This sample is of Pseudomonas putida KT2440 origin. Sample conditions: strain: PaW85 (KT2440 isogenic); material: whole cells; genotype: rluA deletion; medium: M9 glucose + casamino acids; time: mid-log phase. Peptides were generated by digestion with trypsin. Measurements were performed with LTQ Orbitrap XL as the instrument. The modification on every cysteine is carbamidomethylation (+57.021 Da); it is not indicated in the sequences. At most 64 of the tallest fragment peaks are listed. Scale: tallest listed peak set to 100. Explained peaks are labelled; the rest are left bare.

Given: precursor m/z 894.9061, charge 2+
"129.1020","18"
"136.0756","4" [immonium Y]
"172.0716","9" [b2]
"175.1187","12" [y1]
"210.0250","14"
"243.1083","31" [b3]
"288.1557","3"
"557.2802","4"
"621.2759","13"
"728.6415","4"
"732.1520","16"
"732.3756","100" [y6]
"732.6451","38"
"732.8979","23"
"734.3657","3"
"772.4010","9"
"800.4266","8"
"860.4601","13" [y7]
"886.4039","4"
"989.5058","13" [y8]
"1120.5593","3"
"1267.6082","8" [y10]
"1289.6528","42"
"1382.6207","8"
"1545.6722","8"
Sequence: NGAYDFMEKPFSPER via the M+1 peak
Confidence: 0.90
Mods: none
Chemical formula: C80H114N20O25S
Calculated mass: 1786.7985 Da
Intensity explained: 47%
Observed mass: 1787.798 Da (M+1 peak)